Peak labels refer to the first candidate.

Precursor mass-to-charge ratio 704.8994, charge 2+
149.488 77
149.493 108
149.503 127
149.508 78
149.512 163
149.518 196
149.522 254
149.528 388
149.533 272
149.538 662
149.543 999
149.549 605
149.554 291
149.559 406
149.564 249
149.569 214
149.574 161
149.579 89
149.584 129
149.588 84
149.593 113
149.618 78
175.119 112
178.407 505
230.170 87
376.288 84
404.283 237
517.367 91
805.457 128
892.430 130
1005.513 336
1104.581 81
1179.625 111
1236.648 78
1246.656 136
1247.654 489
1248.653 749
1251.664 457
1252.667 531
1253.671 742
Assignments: 175.119 y1+; 376.288 a1+; 404.283 b1+; 517.367 b2+; 892.430 y8+; 1005.513 y9+
Likeliest peptide: [+304.2071]-VLTNTAGC[+57.0215]LR
ID confidence: tentative
Observed mass: 1407.784 Da

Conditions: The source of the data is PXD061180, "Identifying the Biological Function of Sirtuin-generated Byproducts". Species: Homo sapiens. Sample conditions: strain: HCT116; material: cell lysate; extract: soluble fraction after 48-58 °C heat gradient; multiplexed treatments: water control, O-acetyl-ADP-ribose, ADP-ribose, nicotinamide, NAD, AMP (1 mM each). enzyme=trypsin. Instrument: Orbitrap Fusion Lumos; fragmentation: HCD.